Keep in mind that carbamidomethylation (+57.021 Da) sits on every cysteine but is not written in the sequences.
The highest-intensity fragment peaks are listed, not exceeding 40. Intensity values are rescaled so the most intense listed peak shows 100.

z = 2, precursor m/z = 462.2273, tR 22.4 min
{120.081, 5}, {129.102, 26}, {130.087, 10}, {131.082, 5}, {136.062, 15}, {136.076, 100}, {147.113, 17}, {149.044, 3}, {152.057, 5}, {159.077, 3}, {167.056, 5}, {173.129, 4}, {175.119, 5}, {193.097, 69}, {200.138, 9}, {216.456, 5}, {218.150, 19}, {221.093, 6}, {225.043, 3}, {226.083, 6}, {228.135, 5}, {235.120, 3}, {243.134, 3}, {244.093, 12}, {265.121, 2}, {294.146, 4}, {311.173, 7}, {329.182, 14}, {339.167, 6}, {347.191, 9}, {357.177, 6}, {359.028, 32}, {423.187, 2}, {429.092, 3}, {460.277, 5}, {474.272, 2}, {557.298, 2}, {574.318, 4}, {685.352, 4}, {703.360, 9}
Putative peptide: GYENIEAK [almost certain]
Chemical formula: C40H62N10O15; Theoretical neutral mass: 922.4396 Da; Matched intensity: 75%; Bond coverage: 6 of 7; Precursor neutral mass: 922.440 Da
What each peak is:
129.102 → y1-H2O
130.087 → y1-NH3
136.076 → immonium Y
147.113 → y1
193.097 → a2
200.138 → y2-H2O
218.150 → y2
221.093 → b2
226.083 → int(EN-H2O)
228.135 → int(NI)
243.134 → int(IE)
244.093 → int(EN)
329.182 → y3-H2O
339.167 → int(ENI-H2O)
347.191 → y3
357.177 → int(ENI)
460.277 → y4
557.298 → y5-NH3
574.318 → y5
685.352 → y6-H2O
703.360 → y6

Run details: Organisms in this study: Candida albicans and Proteus mirabilis HI4320. Conditions of this sample: strain: HI4320; medium: KBM cell culture medium; treatment: none (unconditioned medium); time: 5 h. Enzyme used for proteolysis: trypsin. Measured on Q Exactive HF.